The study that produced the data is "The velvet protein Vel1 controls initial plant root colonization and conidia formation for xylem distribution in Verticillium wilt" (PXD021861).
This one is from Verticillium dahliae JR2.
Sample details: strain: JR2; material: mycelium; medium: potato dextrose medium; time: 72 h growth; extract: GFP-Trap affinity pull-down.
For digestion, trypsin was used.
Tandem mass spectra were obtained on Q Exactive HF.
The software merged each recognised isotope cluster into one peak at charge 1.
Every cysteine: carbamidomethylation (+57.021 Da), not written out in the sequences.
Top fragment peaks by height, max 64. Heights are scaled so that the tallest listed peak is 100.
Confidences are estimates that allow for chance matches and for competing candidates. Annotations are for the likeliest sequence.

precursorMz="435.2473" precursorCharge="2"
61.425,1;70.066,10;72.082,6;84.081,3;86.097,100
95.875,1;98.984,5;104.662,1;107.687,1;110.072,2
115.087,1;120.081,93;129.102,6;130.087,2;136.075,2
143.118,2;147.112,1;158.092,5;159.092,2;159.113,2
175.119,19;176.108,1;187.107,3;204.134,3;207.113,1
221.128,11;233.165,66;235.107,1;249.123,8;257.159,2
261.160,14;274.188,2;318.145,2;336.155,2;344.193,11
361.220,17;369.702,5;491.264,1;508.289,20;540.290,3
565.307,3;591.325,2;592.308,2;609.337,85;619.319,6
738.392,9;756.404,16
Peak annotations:
175.119,y1
274.188,y2
361.220,y3
508.289,y4
609.337,y5
756.404,y6
261.160,b2
158.092,y1-NH3
257.159,y2-NH3
591.325,y5-H2O
592.308,y5-NH3
738.392,y6-H2O
369.702,y6-H2O++
491.264,b4-H2O
233.165,a2
159.113,int SV-CO
187.107,int SV
207.113,int FS-CO
221.128,int FT-CO
235.107,int FS
249.123,int FT
318.145,int TFS-H2O
336.155,int TFS
72.082,imm. V
86.097,imm. L/I
120.081,imm. F
Proposed peptide: LFTFSVR
Match confidence: 99%
Monoisotopic mass: 868.4807 Da
Error: -0.7 ppm
Explained intensity: 88%
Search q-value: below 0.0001
From protein: Clathrin heavy chain (BJF96_g10103, A0A2J8E1J3)
Protein positions: 218-224
Neutral mass: 868.480 Da
Residues the ladder does not order: none